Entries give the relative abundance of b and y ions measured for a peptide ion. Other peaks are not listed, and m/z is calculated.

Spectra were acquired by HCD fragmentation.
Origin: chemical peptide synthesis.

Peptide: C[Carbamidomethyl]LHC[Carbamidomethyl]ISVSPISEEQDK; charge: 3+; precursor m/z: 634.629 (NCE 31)
ion at 147.113, 90 (y1)
ion at 262.140, 28 (y2)
ion at 386.167, 73 (b6^2+)
ion at 390.198, 73 (y3)
ion at 411.181, 121 (b3)
ion at 424.703, 17 (y7^2+)
ion at 473.230, 571 (y8^2+)
ion at 479.218, 150 (b8^2+)
ion at 516.746, 185 (y9^2+)
ion at 519.241, 115 (y4)
ion at 527.744, 129 (b9^2+)
ion at 571.212, 128 (b4)
ion at 648.284, 119 (y5)
ion at 684.296, 225 (b5)
ion at 735.316, 999 (y6)
ion at 771.328, 240 (b6)
ion at 848.400, 310 (y7)
ion at 870.396, 139 (b7)
ion at 945.452, 630 (y8)
ion at 957.428, 239 (b8)
ion at 1032.484, 204 (y9)

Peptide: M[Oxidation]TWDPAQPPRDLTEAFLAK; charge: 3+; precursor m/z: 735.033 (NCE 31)
ion at 147.113, 105 (y1)
ion at 218.150, 163 (y2)
ion at 249.090, 249 (b2)
ion at 331.234, 74 (y3)
ion at 435.170, 68 (b3)
ion at 478.302, 26 (y4)
ion at 549.340, 36 (y5)
ion at 550.197, 68 (b4)
ion at 630.851, 14 (y11^2+)
ion at 678.382, 9 (y6)
ion at 679.377, 270 (y12^2+)
ion at 718.286, 6 (b6)
ion at 743.407, 45 (y13^2+)
ion at 778.925, 54 (y14^2+)
ion at 779.430, 41 (y7)
ion at 827.452, 999 (y15^2+)
ion at 846.345, 16 (b7)
ion at 884.965, 274 (y16^2+)
ion at 892.514, 8 (y8)
ion at 936.933, 6 (b16^2+)
ion at 978.005, 179 (y17^2+)
ion at 1007.541, 6 (y9)
ion at 1028.529, 55 (y18^2+)
ion at 1357.747, 46 (y12)

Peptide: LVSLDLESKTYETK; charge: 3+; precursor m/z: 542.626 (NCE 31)
ion at 147.113, 162 (y1)
ion at 213.160, 241 (b2)
ion at 248.160, 162 (y2)
ion at 300.192, 21 (b3)
ion at 377.203, 14 (y3)
ion at 428.724, 16 (y7^2+)
ion at 493.245, 17 (y8^2+)
ion at 540.266, 51 (y4)
ion at 549.787, 98 (y9^2+)
ion at 607.301, 182 (y10^2+)
ion at 641.314, 86 (y5)
ion at 663.843, 117 (y11^2+)
ion at 707.359, 999 (y12^2+)
ion at 756.893, 163 (y13^2+)
ion at 769.409, 29 (y6)
ion at 856.441, 150 (y7)
ion at 985.484, 95 (y8)
ion at 1098.568, 44 (y9)
ion at 1213.595, 65 (y10)

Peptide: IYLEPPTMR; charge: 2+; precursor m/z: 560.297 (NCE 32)
ion at 175.119, 43 (y1)
ion at 252.634, 17 (y4^2+)
ion at 277.155, 431 (b2)
ion at 301.160, 182 (y5^2+)
ion at 390.239, 64 (b3)
ion at 407.207, 10 (y3)
ion at 504.260, 60 (y4)
ion at 519.281, 19 (b4)
ion at 601.313, 999 (y5)
ion at 730.355, 175 (y6)
ion at 843.439, 460 (y7)
ion at 1006.503, 95 (y8)

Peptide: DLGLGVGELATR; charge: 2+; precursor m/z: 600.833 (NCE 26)
ion at 175.119, 23 (y1)
ion at 229.118, 240 (b2)
ion at 276.167, 54 (y2)
ion at 286.140, 807 (b3)
ion at 323.680, 1 (y6^2+)
ion at 347.204, 72 (y3)
ion at 373.214, 14 (y7^2+)
ion at 399.224, 148 (b4)
ion at 401.725, 29 (y8^2+)
ion at 456.245, 141 (b5)
ion at 458.267, 75 (y9^2+)
ion at 460.288, 88 (y4)
ion at 486.777, 105 (y10^2+)
ion at 543.319, 17 (y11^2+)
ion at 555.314, 126 (b6)
ion at 589.330, 71 (y5)
ion at 612.335, 13 (b7)
ion at 646.352, 847 (y6)
ion at 741.378, 12 (b8)
ion at 745.420, 195 (y7)
ion at 802.442, 999 (y8)
ion at 854.462, 6 (b9)
ion at 915.526, 69 (y9)
ion at 925.499, 5 (b10)
ion at 972.547, 246 (y10)
ion at 1026.547, 2 (b11)

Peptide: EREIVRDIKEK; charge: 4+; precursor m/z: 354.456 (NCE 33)
ion at 147.113, 152 (y1)
ion at 202.629, 11 (y3^2+)
ion at 259.171, 277 (y4^2+)
ion at 276.155, 210 (y2)
ion at 286.151, 82 (b2)
ion at 380.556, 6 (b9^3+)
ion at 392.227, 209 (b6^2+)
ion at 394.735, 12 (y6^2+)
ion at 404.250, 491 (y3)
ion at 415.194, 120 (b3)
ion at 423.570, 20 (b10^3+)
ion at 429.258, 6 (y10^3+)
ion at 444.269, 51 (y7^2+)
ion at 449.741, 999 (b7^2+)
ion at 506.283, 26 (b8^2+)
ion at 517.334, 6 (y4)
ion at 528.278, 73 (b4)
ion at 570.330, 30 (b9^2+)
ion at 627.346, 61 (b5)
ion at 632.361, 7 (y5)

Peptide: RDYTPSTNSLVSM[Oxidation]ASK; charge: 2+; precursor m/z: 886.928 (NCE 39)
ion at 147.113, 729 (y1)
ion at 234.145, 999 (y2)
ion at 272.135, 438 (b2)
ion at 305.182, 533 (y3)
ion at 452.217, 135 (y4)
ion at 511.731, 464 (b9^2+)
ion at 536.246, 796 (b4)
ion at 539.249, 215 (y5)
ion at 720.331, 207 (b6)
ion at 821.379, 287 (b7)
ion at 935.422, 217 (b8)
ion at 1022.454, 686 (b9)
ion at 1135.538, 653 (b10)
ion at 1234.606, 273 (b11)
ion at 1321.638, 168 (b12)

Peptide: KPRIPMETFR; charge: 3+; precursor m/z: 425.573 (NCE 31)
ion at 175.119, 50 (y1)
ion at 248.174, 2 (b4^2+)
ion at 296.700, 9 (b5^2+)
ion at 322.187, 17 (y2)
ion at 362.220, 7 (b6^2+)
ion at 382.256, 7 (b3)
ion at 390.689, 7 (y6^2+)
ion at 423.235, 61 (y3)
ion at 495.340, 11 (b4)
ion at 525.282, 25 (y8^2+)
ion at 552.278, 83 (y4)
ion at 573.808, 999 (y9^2+)
ion at 683.318, 34 (y5)
ion at 723.433, 2 (b6)
ion at 780.371, 82 (y6)
ion at 852.476, 2 (b7)
ion at 893.455, 42 (y7)